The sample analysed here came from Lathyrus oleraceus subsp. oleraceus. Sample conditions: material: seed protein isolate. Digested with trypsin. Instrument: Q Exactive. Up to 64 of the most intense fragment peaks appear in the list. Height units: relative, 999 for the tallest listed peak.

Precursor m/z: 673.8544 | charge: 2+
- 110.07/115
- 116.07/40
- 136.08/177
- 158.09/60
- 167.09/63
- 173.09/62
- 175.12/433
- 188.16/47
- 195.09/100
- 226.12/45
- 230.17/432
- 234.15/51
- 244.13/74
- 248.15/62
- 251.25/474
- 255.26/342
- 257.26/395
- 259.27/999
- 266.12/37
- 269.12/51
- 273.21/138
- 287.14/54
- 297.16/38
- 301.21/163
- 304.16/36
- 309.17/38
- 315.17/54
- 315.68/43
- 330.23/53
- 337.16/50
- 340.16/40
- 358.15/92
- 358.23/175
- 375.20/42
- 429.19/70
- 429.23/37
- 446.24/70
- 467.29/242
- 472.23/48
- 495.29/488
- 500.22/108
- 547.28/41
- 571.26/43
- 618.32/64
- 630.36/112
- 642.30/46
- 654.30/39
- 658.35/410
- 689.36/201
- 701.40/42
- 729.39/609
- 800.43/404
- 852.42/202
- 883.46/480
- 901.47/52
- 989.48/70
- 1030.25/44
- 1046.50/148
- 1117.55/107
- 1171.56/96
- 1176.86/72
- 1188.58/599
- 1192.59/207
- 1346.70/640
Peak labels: {"110.07": "Imm-H", "136.08": "Imm-Y", "158.09": "y1-NH3", "167.09": "int GH-CO", "173.09": "int AT", "175.12": "y1", "195.09": "int GH", "226.12": "int AAT-H2O", "230.17": "tag ion", "244.13": "int AAT", "273.21": "a1", "287.14": "y2-NH3", "301.21": "b1", "304.16": "y2", "315.17": "int AATA", "330.23": "a2", "358.15": "int GHY", "358.23": "b2", "375.20": "y3", "429.19": "int GHYA", "446.24": "y4", "467.29": "a3", "495.29": "b3", "547.28": "y5", "618.32": "y6", "630.36": "a4", "658.35": "b4", "689.36": "y7", "701.40": "a5", "729.39": "b5", "800.43": "b6", "852.42": "y8", "883.46": "b7-H2O", "901.47": "b7", "989.48": "y9", "1046.50": "y10", "1346.70": "parent"}
Assignment: (+229.16)-AGHYAATAAER
Assignment confidence: 0.99
Competing matches: none found
Monoisotopic mass: 1345.6942 Da
Protein: Late embryogenesis abundant protein ECP63-like domain-containing protein (KIW84_031478, A0A9D4XRX4)
Organism: Pisum sativum
Stretches of unproven order: none